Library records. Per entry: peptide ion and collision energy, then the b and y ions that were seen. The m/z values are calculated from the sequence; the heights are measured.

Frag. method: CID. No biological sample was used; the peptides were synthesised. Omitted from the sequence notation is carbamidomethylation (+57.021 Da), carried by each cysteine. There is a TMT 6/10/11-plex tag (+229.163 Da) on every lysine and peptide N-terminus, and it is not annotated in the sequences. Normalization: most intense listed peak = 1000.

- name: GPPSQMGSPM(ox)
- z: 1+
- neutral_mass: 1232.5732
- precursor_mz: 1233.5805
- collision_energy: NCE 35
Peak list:
[971.482,1000] = b8
[947.396,320] = y9
[827.428,210] = b6
[884.450,170] = b7
[696.388,160] = b5
[1068.535,60] = b9
[568.329,30] = b4
[850.343,10] = y8

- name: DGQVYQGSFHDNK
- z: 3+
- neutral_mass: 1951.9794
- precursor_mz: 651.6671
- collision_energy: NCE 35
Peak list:
[605.346,1000] = y3
[629.346,1000] = b4
[490.319,643] = y2
[371.706,571] = y4^2
[732.341,571] = b11^2
[742.405,571] = y4
[376.276,500] = y1
[530.277,428] = b3
[345.197,357] = b1
[789.363,357] = b12^2
[517.267,286] = y7^2
[792.409,286] = b5
[804.902,286] = y12^2
[889.473,286] = y5
[674.828,214] = b10^2
[920.468,214] = b6
[1064.521,214] = b8
[1211.589,214] = b9
[445.240,143] = y5^2
[488.756,143] = y6^2
[581.296,143] = y8^2
[662.828,143] = y9^2
[977.489,143] = b7
[1033.526,143] = y7
[712.362,71] = y10^2

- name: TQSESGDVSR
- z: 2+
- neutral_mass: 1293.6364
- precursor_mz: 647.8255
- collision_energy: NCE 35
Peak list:
[934.432,1000] = b7
[361.219,620] = y3
[620.300,240] = y6
[675.351,190] = b4
[1033.500,140] = b8
[836.374,100] = y8
[1120.532,90] = b9
[964.433,80] = y9
[459.276,70] = b2
[331.218,60] = b1
[546.308,60] = b3
[762.383,40] = b5
[819.405,40] = b6
[533.268,30] = y5
[262.151,20] = y2
[476.246,20] = y4
[749.342,20] = y7

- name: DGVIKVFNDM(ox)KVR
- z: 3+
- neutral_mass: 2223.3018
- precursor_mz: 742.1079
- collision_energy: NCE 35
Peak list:
[627.347,1000] = y8^2
[723.922,750] = b9^2
[940.563,250] = y12^2
[1025.602,250] = b12^2